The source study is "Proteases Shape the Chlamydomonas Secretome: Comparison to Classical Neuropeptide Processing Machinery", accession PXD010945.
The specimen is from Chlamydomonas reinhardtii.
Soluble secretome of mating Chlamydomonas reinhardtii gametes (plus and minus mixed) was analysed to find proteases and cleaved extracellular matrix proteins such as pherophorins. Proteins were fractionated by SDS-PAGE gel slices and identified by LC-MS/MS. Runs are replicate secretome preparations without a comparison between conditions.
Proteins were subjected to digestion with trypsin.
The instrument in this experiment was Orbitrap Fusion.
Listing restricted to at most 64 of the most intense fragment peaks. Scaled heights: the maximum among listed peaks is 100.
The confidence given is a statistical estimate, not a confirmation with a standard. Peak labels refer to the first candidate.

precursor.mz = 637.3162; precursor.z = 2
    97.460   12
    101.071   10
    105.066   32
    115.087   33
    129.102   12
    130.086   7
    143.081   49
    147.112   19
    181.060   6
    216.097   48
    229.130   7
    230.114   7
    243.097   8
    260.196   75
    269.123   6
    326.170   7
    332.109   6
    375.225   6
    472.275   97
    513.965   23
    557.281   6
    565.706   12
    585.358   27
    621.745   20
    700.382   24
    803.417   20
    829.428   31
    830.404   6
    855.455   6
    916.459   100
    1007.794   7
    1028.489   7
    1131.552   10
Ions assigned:
imm(Q) 101.071
a2 115.087
y1-H2O 129.102
y1-NH3 130.086
b2 143.081
y1 147.112
SQ internal 216.097
b3 230.114
y2 260.196
DLP internal 326.170
SED internal 332.109
y3 375.225
y4 472.275
y5 585.358
y6 700.382
y7 829.428
y8 916.459
y10 1131.552
Matches:
* AASQSEDLPDLK 0.99
PTMs: none
Molecular formula: C53H88N14O22
Calculated mass: 1272.6198 Da
Precursor mass error: -1.5 ppm
Cleavages seen: 10 of 11
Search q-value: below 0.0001
Organism: Chlamydomonas reinhardtii
Residues the ladder does not order: none